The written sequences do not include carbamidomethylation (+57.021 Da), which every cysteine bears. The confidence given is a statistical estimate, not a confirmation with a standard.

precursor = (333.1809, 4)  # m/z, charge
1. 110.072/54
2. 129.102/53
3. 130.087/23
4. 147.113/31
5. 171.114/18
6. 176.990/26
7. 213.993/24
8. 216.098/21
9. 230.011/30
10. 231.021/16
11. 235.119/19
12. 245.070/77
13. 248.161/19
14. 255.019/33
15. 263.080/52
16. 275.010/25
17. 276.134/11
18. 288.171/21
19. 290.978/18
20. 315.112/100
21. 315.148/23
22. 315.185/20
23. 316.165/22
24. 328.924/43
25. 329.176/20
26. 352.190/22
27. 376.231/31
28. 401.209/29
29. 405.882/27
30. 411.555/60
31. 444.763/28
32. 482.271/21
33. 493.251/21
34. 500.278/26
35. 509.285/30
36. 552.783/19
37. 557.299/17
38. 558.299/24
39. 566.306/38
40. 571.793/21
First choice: PTNEHLRPHTK
Assignment confidence: very strong, 99%
Theoretical neutral mass: 1328.6949 Da | Error: -0.3 ppm | Explained intensity: 42% | Backbone bonds with an ion: 8 of 10 | Protein: Transformation/transcription domain-associated protein (TRRAP, Q9Y4A5) | Taxon: Homo sapiens | Precursor neutral mass: 1328.694 Da
Peak annotations: 110.072 = imm. H, 129.102 = y1-H2O, 130.087 = y1-NH3, 147.113 = y1, 171.114 = a2, 248.161 = y2, 328.924 = p-NH3++++, 329.176 = p-NH3++++ M+1, 376.231 = y6++, 411.555 = y10+++, 444.763 = y7++, 482.271 = y4, 500.278 = y8-H2O++, 509.285 = y8++, 557.299 = y9-H2O++, 566.306 = y9++

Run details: The sample was taken from Homo sapiens. Fragmentation = HCD.